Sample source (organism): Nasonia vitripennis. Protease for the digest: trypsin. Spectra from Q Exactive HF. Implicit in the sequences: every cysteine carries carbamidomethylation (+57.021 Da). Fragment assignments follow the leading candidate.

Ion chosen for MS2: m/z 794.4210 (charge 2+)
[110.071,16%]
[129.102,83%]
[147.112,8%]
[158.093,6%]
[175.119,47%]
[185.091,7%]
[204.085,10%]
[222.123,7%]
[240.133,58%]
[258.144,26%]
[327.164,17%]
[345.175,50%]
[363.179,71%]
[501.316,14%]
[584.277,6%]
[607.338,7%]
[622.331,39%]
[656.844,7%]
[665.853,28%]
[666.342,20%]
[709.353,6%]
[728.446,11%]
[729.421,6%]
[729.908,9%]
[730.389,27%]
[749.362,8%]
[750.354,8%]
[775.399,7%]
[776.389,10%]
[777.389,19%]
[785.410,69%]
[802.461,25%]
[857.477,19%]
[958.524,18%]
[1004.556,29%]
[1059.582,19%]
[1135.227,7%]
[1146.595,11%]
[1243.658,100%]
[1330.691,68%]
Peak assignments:
1243.658: y11
785.410: p-18(2+)
1330.691: y12
240.133: b2-18
345.175: b3
175.119: y1
622.331: y11(2+)
665.853: y12(2+)
258.144: b2
1059.582: y9
857.477: y7
958.524: y8
327.164: b3-18
501.316: y4
728.446: y6
1146.595: y10
729.908: y13(2+)
185.091: int SP
656.844: y12-18(2+)
158.093: y1-17
Best candidate: EKSPSTTEQVQVVR
Posterior probability: 0.99
Next best: n/a
PTMs: none | Chemical formula: C66H114N20O25 | Calculated mass: 1586.8264 Da | Mass error: +0.7 ppm | Intensity explained: 62% | Cleavages seen: 10 of 13 | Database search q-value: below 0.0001 | Precursor neutral mass: 1586.827 Da | Residues whose order the peaks leave open: Q9-V10, Q11-V13